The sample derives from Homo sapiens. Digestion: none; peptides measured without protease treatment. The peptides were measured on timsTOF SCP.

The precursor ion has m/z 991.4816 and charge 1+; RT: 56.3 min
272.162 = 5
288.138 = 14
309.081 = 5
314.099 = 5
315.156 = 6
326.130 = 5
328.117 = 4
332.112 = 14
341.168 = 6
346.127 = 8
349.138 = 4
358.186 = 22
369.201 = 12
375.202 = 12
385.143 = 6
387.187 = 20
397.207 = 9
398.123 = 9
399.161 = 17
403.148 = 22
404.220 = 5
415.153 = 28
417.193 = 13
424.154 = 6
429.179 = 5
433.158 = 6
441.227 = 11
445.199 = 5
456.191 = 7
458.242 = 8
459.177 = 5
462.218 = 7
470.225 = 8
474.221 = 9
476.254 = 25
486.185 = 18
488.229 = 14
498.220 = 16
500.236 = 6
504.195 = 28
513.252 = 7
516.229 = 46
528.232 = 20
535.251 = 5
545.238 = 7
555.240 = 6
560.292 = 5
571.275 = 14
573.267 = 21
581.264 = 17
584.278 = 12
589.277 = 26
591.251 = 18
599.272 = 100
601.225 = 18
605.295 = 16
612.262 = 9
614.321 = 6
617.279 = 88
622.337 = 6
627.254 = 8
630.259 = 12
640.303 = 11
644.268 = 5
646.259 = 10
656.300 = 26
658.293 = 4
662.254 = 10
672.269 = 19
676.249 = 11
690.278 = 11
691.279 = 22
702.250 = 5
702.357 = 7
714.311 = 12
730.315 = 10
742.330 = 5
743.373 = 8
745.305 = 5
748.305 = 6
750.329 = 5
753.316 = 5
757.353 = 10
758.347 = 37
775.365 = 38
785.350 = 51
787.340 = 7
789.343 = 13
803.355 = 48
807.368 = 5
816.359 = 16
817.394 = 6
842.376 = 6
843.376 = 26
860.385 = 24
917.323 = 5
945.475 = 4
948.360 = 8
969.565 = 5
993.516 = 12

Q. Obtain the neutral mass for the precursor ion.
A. It comes to 990.474 Da, via (m/z − 1.00728) × 1.

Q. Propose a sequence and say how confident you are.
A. ALSDETWGL
Assignment confidence: almost certain

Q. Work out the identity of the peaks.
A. b(3) = 272.16, int(SDE-H2O) = 314.10, int(DET-H2O) = 328.12, int(SDE) = 332.11, int(DET) = 346.13, y(3) = 375.20, b(4) = 387.19, int(SDET) = 433.16, int(LSDE) = 445.20, y(4)-H2O = 458.24, y(4) = 476.25, a(5) = 488.23, b(5)-H2O = 498.22, b(5) = 516.23, a(6) = 589.28, b(6)-H2O = 599.27, y(5) = 605.30, b(6) = 617.28, a(7) = 775.37, b(7)-H2O = 785.35, y(7)-H2O = 789.34, b(7) = 803.36, y(7) = 807.37, b(8)-H2O = 842.38, b(8) = 860.39